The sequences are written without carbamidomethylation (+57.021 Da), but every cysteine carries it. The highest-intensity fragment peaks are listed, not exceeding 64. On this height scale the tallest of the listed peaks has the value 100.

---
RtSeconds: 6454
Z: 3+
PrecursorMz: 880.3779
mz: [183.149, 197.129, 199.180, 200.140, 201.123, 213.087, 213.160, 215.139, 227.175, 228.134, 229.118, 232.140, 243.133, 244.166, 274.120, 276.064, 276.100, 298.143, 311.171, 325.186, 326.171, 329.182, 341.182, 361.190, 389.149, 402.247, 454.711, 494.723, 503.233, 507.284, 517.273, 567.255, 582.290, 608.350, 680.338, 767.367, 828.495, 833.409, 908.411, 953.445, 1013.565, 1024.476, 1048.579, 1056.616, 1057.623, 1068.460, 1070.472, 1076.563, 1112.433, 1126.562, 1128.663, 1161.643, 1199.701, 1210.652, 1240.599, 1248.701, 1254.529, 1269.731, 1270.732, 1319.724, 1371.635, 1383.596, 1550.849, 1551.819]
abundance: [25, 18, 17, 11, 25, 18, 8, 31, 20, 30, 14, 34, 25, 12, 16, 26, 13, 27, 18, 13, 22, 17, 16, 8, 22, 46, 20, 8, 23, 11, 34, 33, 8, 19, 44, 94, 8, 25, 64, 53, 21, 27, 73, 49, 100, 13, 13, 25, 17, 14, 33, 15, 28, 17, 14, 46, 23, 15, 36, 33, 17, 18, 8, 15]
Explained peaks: 402.247 is y3 | 517.273 is y4 | 680.338 is y5 | 767.367 is y6 | 953.445 is y7 | 1024.476 is y8 | 1254.529 is y10 | 1383.596 is y11 | 1068.460 is y17^2 | 243.133 is b2 | 1070.472 is b9 | 326.171 is b3-H2O | 215.139 is a2 | 567.255 is int. PPGWE
Putative IDs:
1. ELTCPPGWEWEDDAWSYDINR, very strong, 99%
Molecular formula: C118H159N29O39S; Mass error: +1.8 ppm; Share of listed intensity explained: 29%; Cleavages seen: 11 of 20; Protein's organism: Homo sapiens

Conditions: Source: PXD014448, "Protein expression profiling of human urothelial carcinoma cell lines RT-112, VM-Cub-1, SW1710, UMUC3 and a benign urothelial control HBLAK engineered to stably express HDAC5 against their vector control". This one is from Homo sapiens. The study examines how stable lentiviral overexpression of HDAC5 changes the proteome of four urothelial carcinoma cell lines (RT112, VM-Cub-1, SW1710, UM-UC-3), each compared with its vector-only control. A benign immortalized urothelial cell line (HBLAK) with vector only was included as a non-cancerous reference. Proteins were subjected to digestion with trypsin. Data were collected with HCD fragmentation on Q Exactive.